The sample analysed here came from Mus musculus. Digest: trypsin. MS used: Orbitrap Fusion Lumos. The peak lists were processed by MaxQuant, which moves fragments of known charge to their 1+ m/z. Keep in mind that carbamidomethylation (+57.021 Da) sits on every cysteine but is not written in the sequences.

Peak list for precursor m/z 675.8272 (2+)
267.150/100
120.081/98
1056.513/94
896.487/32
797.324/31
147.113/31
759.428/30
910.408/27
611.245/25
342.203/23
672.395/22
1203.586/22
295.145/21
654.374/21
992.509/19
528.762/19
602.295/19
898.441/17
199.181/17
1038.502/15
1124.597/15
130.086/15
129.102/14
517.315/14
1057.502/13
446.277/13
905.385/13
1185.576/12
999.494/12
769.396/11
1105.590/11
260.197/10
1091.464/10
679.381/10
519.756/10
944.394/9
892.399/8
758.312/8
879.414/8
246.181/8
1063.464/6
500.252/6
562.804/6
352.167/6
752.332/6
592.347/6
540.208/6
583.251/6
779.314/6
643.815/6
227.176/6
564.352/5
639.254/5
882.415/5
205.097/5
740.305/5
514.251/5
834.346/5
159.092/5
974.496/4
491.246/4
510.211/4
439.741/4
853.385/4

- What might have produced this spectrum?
  FFGTEDHAWIK
Assignment confidence: 99%

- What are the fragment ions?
  immonium F (120.081), y1-H2O (129.102), y1-NH3 (130.086), y1 (147.113), immonium W (159.092), int FG (205.097), y2 (260.197), a2 (267.150), b2 (295.145), b3 (352.167), y3 (446.277), y8-H2O++ (491.246), y8++ (500.252), int DHAW (510.211), y4 (517.315), y9-H2O++ (519.756), y9++ (528.762), y10++ (602.295), y5 (654.374), y6 (769.396), b7 (834.346), y7 (898.441), b8 (905.385), y8 (999.494), y9-H2O (1038.502), y9 (1056.513), a9 (1063.464), b9 (1091.464), y10-H2O (1185.576), y10 (1203.586)

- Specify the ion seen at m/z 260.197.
  That peak, m/z 260.197, is y2: the last 2 residues (IK), charge 1+.

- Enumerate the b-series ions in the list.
  b2, b3, b7, b8 and b9.

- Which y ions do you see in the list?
  y1, y2, y3, y4, y5, y6, y7, y8, y9 and y10.

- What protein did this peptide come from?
  Cytokine-like nuclear factor N-PAC (Glyr1, Q922P9), residues 46 to 56.